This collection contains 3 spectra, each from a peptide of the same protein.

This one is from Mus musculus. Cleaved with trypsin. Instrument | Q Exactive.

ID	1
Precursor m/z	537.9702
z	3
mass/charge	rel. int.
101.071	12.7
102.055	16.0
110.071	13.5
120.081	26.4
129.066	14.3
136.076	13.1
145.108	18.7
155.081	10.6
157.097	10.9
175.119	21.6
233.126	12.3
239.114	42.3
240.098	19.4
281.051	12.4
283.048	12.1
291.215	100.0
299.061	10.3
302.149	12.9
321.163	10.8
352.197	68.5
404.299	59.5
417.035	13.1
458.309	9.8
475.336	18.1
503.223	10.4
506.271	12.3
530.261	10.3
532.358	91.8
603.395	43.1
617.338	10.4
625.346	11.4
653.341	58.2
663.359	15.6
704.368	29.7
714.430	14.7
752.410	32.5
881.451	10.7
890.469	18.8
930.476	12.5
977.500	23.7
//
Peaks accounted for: 291.215 y1 +K(+144.10), 404.299 y2 +L, 475.336 y3 +A, 532.358 y4 +G, 603.395 y5 +A, 239.114 b2 +TH, 352.197 b3 +L, 506.271 b5 +PG, 653.341 b6 +F, 752.410 b7 +V, 881.451 b8 +E, 458.309 y3-NH3, 714.430 y6-NH3, 625.346 a6, 129.066 internal AG, 155.081 internal PG, 302.149 internal PGF, 530.261 internal PGFVE, 101.071 immonium Q, 102.055 immonium E, 110.071 immonium H, 120.081 immonium F, 145.108 tag ion
Top hit: THLPGFVEQAGALK(+144.10)
Confidence: high

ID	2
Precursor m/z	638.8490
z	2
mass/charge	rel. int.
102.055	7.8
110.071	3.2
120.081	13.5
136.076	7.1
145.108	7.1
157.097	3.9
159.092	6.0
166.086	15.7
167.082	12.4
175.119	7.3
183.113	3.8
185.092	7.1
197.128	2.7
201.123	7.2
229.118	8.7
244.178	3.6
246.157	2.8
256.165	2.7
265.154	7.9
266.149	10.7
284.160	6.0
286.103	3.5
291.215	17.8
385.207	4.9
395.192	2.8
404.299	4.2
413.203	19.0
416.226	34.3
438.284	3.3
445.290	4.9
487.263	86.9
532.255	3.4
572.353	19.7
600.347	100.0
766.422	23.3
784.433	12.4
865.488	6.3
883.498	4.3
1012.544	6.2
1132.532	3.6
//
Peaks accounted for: 166.086 y1 +F, 265.154 y2 +V, 244.178 b1 +(+144.10)-V, 416.226 b3 +GD, 487.263 b4 +A, 600.347 b5 +I, 784.433 b7 +PS, 883.498 b8 +V, 1012.544 b9 +E, 766.422 b7-H2O, 865.488 b8-H2O, 572.353 a5, 157.097 internal PS-CO, 167.082 internal PS-H2O, 185.092 internal PS, 201.123 internal VE-CO, 229.118 internal VE, 266.149 internal PSV-H2O, 284.160 internal PSV, 413.203 internal PSVE, 102.055 immonium E, 120.081 immonium F, 145.108 tag ion
Top hit: (+144.10)-VGDAIPSVEVF
Confidence: high

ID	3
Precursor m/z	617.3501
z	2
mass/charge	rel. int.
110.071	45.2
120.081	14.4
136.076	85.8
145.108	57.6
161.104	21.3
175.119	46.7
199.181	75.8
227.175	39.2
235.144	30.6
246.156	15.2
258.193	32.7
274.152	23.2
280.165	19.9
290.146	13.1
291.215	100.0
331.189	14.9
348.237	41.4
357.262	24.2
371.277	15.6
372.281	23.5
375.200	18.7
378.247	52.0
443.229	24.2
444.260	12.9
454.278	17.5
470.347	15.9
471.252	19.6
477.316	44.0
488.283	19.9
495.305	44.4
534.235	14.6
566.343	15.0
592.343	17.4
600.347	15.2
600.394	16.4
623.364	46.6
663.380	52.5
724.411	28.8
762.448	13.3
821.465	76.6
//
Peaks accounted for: 291.215 y1 +K(+144.10), 348.237 y2 +G, 495.305 y3 +F, 566.343 y4 +A, 623.364 y5 +G, 724.411 y6 +T, 821.465 y7 +P, 227.175 b2 +LL, 199.181 a2, 120.081 immonium F, 145.108 tag ion
Top hit: LLADPTGAFGK(+144.10)
Confidence: high

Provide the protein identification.
Peroxiredoxin-5, mitochondrial (Prdx5, P99029).

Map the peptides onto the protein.
VGDAIPSVEVF (54-64), THLPGFVEQAGALK (99-112), LLADPTGAFGK (145-155).

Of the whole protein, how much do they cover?
Covered residues: 36/210 (17%).